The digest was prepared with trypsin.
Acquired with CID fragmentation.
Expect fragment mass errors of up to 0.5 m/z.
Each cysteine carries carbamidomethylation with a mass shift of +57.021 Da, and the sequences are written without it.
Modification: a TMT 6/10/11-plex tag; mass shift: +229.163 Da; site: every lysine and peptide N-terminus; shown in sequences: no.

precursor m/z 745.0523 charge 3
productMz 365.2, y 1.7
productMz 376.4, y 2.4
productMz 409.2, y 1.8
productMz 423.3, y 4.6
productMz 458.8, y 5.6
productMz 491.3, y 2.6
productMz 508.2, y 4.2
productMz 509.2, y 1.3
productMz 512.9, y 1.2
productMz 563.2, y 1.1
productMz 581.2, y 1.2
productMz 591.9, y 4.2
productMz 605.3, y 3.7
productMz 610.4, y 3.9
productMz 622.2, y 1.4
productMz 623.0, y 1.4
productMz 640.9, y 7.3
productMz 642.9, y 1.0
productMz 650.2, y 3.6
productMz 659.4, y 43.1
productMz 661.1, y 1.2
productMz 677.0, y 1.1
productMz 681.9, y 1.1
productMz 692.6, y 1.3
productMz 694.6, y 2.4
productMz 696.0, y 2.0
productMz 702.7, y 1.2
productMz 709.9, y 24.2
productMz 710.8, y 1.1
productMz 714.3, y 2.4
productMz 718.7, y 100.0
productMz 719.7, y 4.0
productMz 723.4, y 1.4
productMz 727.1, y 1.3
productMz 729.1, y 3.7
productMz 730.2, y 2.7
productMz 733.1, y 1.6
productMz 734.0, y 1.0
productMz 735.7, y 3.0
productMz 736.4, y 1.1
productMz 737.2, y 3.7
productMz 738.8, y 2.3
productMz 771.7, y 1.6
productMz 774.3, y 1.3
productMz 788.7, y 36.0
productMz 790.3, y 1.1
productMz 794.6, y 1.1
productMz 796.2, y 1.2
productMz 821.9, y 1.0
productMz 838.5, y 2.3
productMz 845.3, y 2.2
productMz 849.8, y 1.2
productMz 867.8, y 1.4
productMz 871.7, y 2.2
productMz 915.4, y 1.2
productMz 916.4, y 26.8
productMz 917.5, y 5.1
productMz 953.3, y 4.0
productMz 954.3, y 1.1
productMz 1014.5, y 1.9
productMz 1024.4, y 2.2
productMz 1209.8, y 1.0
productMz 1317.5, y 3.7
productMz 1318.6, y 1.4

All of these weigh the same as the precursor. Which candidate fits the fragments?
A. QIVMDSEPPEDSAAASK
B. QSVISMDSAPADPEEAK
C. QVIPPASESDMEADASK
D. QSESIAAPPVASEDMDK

QSESIAAPPVASEDMDK, candidate D. Matched b and y ions stand at 2 for A, 6 for B, 4 for C and 17 for D.

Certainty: almost certain
Ions assigned:
491.3 → y2
640.9 → b11²⁺
650.2 → y10-H2O²⁺
659.4 → y10²⁺
737.2 → y4
845.3 → b6
871.7 → b15²⁺
916.4 → b7
917.5 → b7 M+1
953.3 → y6
954.3 → y6 M+1
1024.4 → y7
1317.5 → y10
1318.6 → y10 M+1